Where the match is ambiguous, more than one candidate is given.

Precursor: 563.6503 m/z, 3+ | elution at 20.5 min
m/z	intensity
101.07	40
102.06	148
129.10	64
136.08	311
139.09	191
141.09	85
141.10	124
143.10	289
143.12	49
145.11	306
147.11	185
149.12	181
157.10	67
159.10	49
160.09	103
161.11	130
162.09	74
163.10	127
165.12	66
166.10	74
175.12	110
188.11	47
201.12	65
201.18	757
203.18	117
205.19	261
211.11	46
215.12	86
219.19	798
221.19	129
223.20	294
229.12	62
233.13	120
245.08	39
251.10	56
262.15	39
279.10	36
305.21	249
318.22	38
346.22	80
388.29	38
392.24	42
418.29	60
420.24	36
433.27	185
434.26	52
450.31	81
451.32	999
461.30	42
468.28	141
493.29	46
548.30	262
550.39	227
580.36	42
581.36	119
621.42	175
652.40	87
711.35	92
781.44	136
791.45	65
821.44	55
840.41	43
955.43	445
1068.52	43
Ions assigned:
- y1, 451.32
- y2, 550.39
- y3, 621.42
- b1, 433.27
- b2, 548.30
- b3, 711.35
- b4, 840.41
- b5, 955.43
- b6, 1068.52
- Q immonium, 101.07
- E immonium, 102.06
- Y immonium, 136.08
- whole tag, 305.21
Putative peptide: [iTRAQ8plex]-QDYEDIAVK[iTRAQ8plex]
P(correct): 99%
Other contenders: none close
Modifications: an iTRAQ 8-plex tag on the N-terminus and an iTRAQ 8-plex tag on K9
Formula: C61[13C]14H121N17[15N]2O24
Monoisotopic mass: 1687.9242 Da
Mass error: +2.9 ppm
Matched intensity: 34%
Cleavages seen: 8 of 8
Observed mass: 1687.929 Da

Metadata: The analysed material came from Acanthochromis polyacanthus. Conditions of this sample: material: whole brain; time: juvenile, 5 weeks old; extract: protein, tryptic peptides, SCX fractionated; mixed channels: control and elevated CO2 (short-term, long-term, inter-generational) for sensitive and tolerant parental phenotypes. The peptides result from digestion with trypsin. MS instrument: Q Exactive HF.